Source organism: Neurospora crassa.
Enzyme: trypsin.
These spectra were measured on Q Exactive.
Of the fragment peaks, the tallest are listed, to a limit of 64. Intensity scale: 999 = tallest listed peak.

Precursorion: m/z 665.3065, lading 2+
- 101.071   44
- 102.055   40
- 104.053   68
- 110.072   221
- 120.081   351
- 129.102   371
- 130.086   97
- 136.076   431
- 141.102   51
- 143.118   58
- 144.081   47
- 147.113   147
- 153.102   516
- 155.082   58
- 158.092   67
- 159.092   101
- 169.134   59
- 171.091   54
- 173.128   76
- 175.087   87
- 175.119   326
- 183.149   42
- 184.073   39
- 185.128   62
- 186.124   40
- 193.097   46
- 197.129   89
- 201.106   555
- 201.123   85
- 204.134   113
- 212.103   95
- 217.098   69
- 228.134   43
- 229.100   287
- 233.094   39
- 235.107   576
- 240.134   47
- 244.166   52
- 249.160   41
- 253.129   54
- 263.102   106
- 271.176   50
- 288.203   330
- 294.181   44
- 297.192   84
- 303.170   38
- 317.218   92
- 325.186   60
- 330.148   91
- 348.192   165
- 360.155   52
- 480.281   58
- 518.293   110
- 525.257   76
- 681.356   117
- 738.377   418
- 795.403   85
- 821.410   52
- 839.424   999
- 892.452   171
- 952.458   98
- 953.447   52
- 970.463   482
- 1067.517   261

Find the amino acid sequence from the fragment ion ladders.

Neutral mass 1328.598 Da (precursor m/z 665.3065, 2+).

Start at 19.018 (water plus a proton) and follow the y series from the C-terminus:
y1 175.119: +156.101 = R
y2 288.203: +113.084 = L/I
y4 518.293: +230.090 = possibly E + T, or M + V (order not shown)
y5 681.356: +163.063 = Y
y6 738.377: +57.021 = G
y7 839.424: +101.047 = T
y8 970.463: +131.039 = M
y9 1067.517: +97.054 = P
Final y -> MH+: 262.09 = possibly D + F, or M + M (order not shown)

Series: b; read from: N-terminus; start: a proton (1.007):
b2 263.102: +262.095 = possibly D + F, or M + M (order not shown)
b3 360.155: +97.053 = P

What the steps support is [262.095]PMTGY[230.090]LR; they leave the rest open. I and L are not distinguished.

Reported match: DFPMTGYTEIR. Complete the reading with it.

DF weighs 262.095, for the gap of 262.095.
TE weighs 230.090, for the gap of 230.090.
The peptide's calculated mass is 1328.607 Da.

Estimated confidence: 0.90
Fragment ions: 839.424 [y7], 235.107 [a2], 201.106 [internal PM-CO], 970.463 [y8], 136.076 [imm Y], 738.377 [y6], 120.081 [imm F], 288.203 [y2], 175.119 [y1], 229.100 [internal PM], 1067.517 [y9], 681.356 [y5], 518.293 [y4], 263.102 [b2], 952.458 [y8-H2O], 330.148 [internal PMT], 525.257 [y9-H2O++], 104.053 [imm M], 158.092 [y1-NH3], 360.155 [b3], 821.410 [y7-H2O], 953.447 [y8-NH3], 271.176 [y2-NH3], 102.055 [imm E], 233.094 [internal MT]